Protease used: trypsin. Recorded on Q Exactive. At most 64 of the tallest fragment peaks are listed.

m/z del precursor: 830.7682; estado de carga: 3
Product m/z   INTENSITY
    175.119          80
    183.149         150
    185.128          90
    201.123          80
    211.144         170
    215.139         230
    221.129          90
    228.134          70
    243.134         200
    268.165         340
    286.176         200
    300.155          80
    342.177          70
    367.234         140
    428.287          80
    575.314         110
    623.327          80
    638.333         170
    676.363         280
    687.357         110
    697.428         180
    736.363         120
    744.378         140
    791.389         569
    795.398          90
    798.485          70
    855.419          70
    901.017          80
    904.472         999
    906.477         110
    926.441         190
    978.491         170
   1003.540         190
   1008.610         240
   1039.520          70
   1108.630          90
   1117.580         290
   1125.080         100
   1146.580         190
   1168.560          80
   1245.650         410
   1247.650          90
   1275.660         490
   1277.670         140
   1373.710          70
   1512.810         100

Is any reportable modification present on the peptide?
No reportable modification.

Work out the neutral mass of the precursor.
Applying (m/z − 1.00728) × 3 yields 2489.283 Da.

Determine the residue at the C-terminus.
R, arginine.

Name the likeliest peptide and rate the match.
{"LEGELVAHEPAVQNVLDTAESLR": 0.99}

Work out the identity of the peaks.
175.119 [y1], 201.123 [SL internal], 215.139 [a2], 228.134 [VQ internal], 243.134 [b2], 268.165 [PAV internal], 300.155 [b3], 342.177 [VQN internal], 575.314 [y5], 623.327 [b12 2+], 676.363 [y6], 687.357 [b13 2+], 744.378 [b14 2+], 791.389 [y7], 904.472 [y8], 978.491 [b9], 1003.540 [y9], 1117.580 [y10], 1146.580 [b11], 1245.650 [b12], 1373.710 [b13], 1512.810 [y14]